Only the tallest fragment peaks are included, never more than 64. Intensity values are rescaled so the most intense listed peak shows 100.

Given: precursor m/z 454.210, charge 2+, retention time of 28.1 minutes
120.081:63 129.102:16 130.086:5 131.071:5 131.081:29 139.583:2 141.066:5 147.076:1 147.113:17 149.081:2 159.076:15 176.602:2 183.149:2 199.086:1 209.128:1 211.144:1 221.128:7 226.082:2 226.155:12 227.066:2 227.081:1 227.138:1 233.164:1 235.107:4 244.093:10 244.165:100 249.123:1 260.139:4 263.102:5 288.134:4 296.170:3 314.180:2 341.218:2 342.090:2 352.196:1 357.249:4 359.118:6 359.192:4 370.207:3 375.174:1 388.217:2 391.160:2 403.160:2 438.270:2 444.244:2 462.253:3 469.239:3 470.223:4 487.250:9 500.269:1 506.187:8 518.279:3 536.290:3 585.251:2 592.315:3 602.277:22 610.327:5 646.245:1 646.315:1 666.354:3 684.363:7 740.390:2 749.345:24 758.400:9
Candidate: GTFDQDPK
Reliability: 99%
Formula: C39H58N10O15 | Intensity explained: 81% | Cleavages seen: 6 of 7 | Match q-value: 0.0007 | Protein: Mg-protoporphyrin IX chelatase (AXG93_698s1030, A0A176VEP4) | Protein positions: 313-320 | Protein's organism: Marchantia polymorpha | Measured neutral mass: 906.405 Da | Residues the ladder does not order: G1-T2
Annotated peaks: F immonium 120.081 | y(1)-H2O 129.102 | y(1)-NH3 130.086 | a(2) 131.081 | b(2)-H2O 141.066 | y(1) 147.113 | b(2) 159.076 | TF-CO internal 221.128 | y(2)-H2O 226.155 | y(2)-NH3 227.138 | FD-CO internal 235.107 | DQ internal 244.093 | y(2) 244.165 | TF internal 249.123 | FD internal 263.102 | b(3)-H2O 288.134 | DQD internal 359.118 | y(3) 359.192 | y(6)++ 375.174 | FDQ internal 391.160 | b(4)-H2O 403.160 | y(4)-H2O 469.239 | y(4)-NH3 470.223 | y(4) 487.250 | FDQD internal 506.187 | y(5)-NH3 585.251 | y(5) 602.277 | b(6)-H2O 646.245 | y(6) 749.345

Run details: The biological material was derived from Marchantia polymorpha. The proteins were cleaved with trypsin. The fragmentation method was HCD, and the measurements were made on Orbitrap Exploris 480.